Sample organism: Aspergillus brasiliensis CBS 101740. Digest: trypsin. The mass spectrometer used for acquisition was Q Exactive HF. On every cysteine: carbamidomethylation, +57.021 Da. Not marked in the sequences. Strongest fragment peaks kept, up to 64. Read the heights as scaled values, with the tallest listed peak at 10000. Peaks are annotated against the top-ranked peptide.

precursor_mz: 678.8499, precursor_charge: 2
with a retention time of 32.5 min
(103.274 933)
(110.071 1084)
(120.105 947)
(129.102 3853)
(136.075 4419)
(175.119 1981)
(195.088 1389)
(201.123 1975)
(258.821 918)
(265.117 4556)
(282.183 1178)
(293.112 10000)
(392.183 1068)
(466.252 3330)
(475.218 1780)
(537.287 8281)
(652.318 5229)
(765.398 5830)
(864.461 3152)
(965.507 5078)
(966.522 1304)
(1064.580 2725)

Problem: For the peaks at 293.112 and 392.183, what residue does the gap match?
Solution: The gap comes to 99.071. The residue that fits is valine (V), residue mass 99.068.

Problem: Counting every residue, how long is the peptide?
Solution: 12 residues in total.

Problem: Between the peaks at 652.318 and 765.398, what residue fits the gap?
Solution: Peak-to-peak difference 113.080; matches leucine or isoleucine (L/I), residue mass 113.084.

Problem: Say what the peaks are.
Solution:
y1: 175.119
y4: 466.252
y5: 537.287
y6: 652.318
y7: 765.398
y8: 864.461
y9: 965.507
y10: 1064.580
b2: 293.112
b3: 392.183
b4-18: 475.218
a2: 265.117
int. GH: 195.088
int. VT: 201.123
imm H: 110.071
imm Y: 136.075

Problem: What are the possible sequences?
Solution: YEVTVIDAPGHR (confidence 0.99)

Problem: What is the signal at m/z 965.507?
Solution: The ion at m/z 965.507 is y9, corresponding to the last 9 residues (TVIDAPGHR), charge 1+.

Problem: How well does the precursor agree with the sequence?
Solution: The calculated m/z equals 678.8490; accordingly, the error equals +1.4 ppm.